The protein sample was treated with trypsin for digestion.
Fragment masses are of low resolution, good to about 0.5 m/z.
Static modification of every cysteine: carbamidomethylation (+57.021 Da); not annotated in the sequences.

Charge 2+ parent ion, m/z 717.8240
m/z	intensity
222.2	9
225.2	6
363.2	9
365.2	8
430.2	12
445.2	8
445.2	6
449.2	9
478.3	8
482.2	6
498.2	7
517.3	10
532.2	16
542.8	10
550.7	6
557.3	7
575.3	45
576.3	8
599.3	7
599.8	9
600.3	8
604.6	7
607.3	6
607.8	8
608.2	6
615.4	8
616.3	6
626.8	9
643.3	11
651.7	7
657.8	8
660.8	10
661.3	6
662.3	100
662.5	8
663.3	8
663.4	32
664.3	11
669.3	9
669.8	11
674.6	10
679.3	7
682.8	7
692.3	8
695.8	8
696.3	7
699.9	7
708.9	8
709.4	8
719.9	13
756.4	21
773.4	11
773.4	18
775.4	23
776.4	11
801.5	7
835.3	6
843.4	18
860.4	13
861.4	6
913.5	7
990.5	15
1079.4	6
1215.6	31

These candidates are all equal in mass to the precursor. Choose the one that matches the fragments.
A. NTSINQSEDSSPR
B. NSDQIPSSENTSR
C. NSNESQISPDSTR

Candidate C: NSNESQISPDSTR. The number of matched b and y ions is 2 for A, 4 for B and 11 for C.

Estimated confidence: very strong, 99%
Fragment ions: 363.2 = y3; 445.2 = b4; 478.3 = y4; 532.2 = b5; 557.3 = y5-H2O; 575.3 = y5; 576.3 = y5 iso1; 643.3 = b6-NH3; 660.8 = y12++; 662.3 = y6; 708.9 = parent-H2O++; 756.4 = b7-NH3; 773.4 = b7; 775.4 = y7; 776.4 = y7 iso1; 843.4 = b8-NH3; 860.4 = b8; 861.4 = b8 iso1; 990.5 = y9; 1215.6 = y11-H2O